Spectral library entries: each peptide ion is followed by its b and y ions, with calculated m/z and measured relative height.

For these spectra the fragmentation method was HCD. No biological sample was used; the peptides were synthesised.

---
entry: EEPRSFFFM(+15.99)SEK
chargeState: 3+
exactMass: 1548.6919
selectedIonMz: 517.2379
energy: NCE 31
masses: [147.1128, 255.6151, 259.0925, 276.1554, 329.1493, 363.1874, 402.6835, 510.2228, 597.7842, 599.2784, 646.3106, 657.2913, 710.8319, 746.3468, 804.3597, 893.4152, 1038.4601]
heights: [170, 20, 80, 50, 150, 270, 90, 410, 40, 10, 999, 699, 30, 40, 250, 30, 10]
ann: ["y1", "y4++", "b2", "y2", "y5++", "y3", "y6++", "y4", "y9++", "b5", "y10++", "y5", "y11++", "b6", "y6", "b7", "y8"]

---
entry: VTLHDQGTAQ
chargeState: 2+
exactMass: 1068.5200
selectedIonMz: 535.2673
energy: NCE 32
masses: [147.0764, 201.1234, 218.1135, 451.2664, 566.2933, 694.3519, 751.3734, 756.3271, 852.4210, 869.4112, 923.4581, 970.4589]
heights: [999, 70, 420, 110, 160, 110, 140, 20, 230, 50, 180, 20]
ann: ["y1", "b2", "y2", "b4", "b5", "b6", "b7", "y7", "b8", "y8", "b9", "y9"]

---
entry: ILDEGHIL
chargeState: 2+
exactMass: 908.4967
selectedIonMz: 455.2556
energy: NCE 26
masses: [132.1019, 227.1754, 245.1860, 333.1663, 342.2024, 382.2449, 389.7083, 398.7136, 439.2664, 568.3090, 665.3253, 683.3359, 778.4094, 796.4199]
heights: [20, 290, 10, 30, 40, 30, 20, 40, 80, 110, 210, 999, 30, 440]
ann: ["y1", "b2", "y2", "b6++", "b3", "y3", "b7++", "y7++", "y4", "y5", "b6", "y6", "b7", "y7"]

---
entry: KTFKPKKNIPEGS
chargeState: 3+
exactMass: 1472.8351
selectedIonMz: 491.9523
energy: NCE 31
masses: [106.0499, 163.0713, 230.1499, 292.1139, 377.2183, 389.1667, 485.2718, 486.8031, 502.2508, 505.3133, 543.3452, 549.3193, 591.8715, 602.3661, 622.8535, 656.3928, 673.3774, 684.9036, 744.3887, 969.5364, 1085.6830]
heights: [639, 719, 60, 60, 80, 679, 140, 40, 20, 140, 639, 120, 140, 20, 220, 619, 999, 340, 40, 200, 40]
ann: ["y1", "y2", "b2", "y3", "b3", "y4", "y9++", "b8++", "y5", "b4", "b9++", "y10++", "b10++", "b5", "y11++", "b11++", "y12++", "b12++", "y7", "y9", "b9"]

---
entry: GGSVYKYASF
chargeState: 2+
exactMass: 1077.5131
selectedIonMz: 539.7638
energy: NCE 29
masses: [115.0502, 166.0863, 202.0822, 253.1183, 301.1506, 464.2140, 615.3137, 755.3723, 778.3770, 826.4094, 877.4454, 913.4414]
heights: [40, 719, 250, 569, 110, 50, 220, 70, 999, 210, 130, 170]
ann: ["b2", "y1", "b3", "y2", "b4", "b5", "y5", "b7", "y6", "b8", "y7", "b9"]

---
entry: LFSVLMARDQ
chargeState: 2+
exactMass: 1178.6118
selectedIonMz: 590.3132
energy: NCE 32
masses: [147.0764, 261.1598, 262.1034, 348.1918, 418.2045, 447.2602, 489.2416, 620.2820, 733.3661, 832.4346, 919.4666, 1066.5350]
heights: [50, 280, 50, 170, 60, 30, 270, 519, 759, 250, 999, 100]
ann: ["y1", "b2", "y2", "b3", "y3", "b4", "y4", "y5", "y6", "y7", "y8", "y9"]

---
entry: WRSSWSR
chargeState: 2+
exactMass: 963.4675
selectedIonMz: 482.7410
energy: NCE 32
masses: [175.1190, 262.1510, 343.1877, 352.1692, 389.7014, 430.2197, 448.2303, 517.2518, 535.2623, 622.2944, 703.3311, 790.3631]
heights: [659, 70, 230, 20, 200, 60, 60, 130, 180, 999, 280, 340]
ann: ["y1", "y2", "b2", "b5++", "y6++", "b3", "y3", "b4", "y4", "y5", "b5", "b6"]